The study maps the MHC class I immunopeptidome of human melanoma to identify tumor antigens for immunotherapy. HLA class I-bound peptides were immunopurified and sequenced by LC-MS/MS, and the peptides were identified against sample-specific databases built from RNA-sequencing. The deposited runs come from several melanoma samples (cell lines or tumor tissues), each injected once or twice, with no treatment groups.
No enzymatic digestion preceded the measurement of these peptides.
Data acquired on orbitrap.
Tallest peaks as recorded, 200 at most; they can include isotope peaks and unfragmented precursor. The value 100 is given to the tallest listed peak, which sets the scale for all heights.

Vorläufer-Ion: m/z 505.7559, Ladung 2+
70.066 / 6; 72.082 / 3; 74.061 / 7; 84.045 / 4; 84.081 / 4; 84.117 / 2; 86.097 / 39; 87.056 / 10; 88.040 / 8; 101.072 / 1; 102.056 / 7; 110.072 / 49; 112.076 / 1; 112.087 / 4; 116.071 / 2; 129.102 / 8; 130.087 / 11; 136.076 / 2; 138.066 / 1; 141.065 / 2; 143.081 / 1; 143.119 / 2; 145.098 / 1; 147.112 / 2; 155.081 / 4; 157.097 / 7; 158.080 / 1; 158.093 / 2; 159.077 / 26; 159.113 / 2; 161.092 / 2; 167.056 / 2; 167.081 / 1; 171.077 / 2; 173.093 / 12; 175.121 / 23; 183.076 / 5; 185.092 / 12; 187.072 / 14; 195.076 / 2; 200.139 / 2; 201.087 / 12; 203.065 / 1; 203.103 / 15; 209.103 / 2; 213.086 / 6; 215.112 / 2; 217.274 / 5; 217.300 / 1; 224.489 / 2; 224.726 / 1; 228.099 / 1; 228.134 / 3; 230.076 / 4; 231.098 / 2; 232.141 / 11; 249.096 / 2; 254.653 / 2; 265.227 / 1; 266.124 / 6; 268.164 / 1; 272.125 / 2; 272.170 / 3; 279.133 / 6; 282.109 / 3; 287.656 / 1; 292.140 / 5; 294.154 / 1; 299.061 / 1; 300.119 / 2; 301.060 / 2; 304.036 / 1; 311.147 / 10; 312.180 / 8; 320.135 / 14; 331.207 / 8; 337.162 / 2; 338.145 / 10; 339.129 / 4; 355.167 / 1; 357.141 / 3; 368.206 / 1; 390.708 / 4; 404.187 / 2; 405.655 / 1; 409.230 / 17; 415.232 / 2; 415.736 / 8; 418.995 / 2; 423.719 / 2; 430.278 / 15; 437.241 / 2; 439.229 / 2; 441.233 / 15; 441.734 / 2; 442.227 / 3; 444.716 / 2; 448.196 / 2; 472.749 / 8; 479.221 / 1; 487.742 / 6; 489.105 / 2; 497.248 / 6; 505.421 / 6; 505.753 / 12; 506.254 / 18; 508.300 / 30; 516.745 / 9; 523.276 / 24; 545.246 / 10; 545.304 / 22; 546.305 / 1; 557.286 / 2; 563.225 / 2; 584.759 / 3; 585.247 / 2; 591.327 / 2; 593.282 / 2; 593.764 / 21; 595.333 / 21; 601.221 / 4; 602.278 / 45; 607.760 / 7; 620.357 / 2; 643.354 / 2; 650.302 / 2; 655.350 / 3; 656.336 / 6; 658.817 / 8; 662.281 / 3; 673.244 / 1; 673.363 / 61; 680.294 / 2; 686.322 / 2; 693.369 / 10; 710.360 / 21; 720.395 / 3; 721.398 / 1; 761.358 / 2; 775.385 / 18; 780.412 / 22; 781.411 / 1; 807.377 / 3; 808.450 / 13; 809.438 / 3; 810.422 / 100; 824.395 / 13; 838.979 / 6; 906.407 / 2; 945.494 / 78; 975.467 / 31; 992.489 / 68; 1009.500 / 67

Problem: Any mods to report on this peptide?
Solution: Modifications to report: none.

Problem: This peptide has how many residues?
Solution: Length: 9 residues.

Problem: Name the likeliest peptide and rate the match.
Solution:
1) EAHQDVVGR - 0.99

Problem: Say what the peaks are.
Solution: y1 +R = 175.121; y2 +G = 232.141; y3 +V = 331.207; y4 +V = 430.278; y5 +D = 545.304; y6 +Q = 673.363; y7 +H = 810.422; y8++ +A = 441.233; b2 +EA = 201.087; b3 +H = 338.145; b6 +QDV = 680.294; y1-NH3 = 158.093; y2-NH3 = 215.112; y6-H2O = 655.350; y6-NH3 = 656.336; b2-H2O = 183.076; b3-H2O = 320.135; b4-H2O = 448.196; b5-H2O = 563.225; b7-H2O = 761.358; a1 = 102.056; a2 = 173.093; prec++ = 505.753; internal-AHQ = 337.162; internal-QDVV = 442.227; V immonium = 72.082; E-H2O immonium = 84.045; D immonium = 88.040; Q immonium = 101.072; H immonium = 110.072; R-NH3 immonium = 112.087; y8++ M+1 = 441.734; y5 M+1 = 546.305
Looks chimeric with: DANDSPVHR (2+, m/z 505.74): b2 = 187.072; y2 = 312.180; y4 = 508.300; y5 = 595.333; y6 = 710.360; y7 = 824.395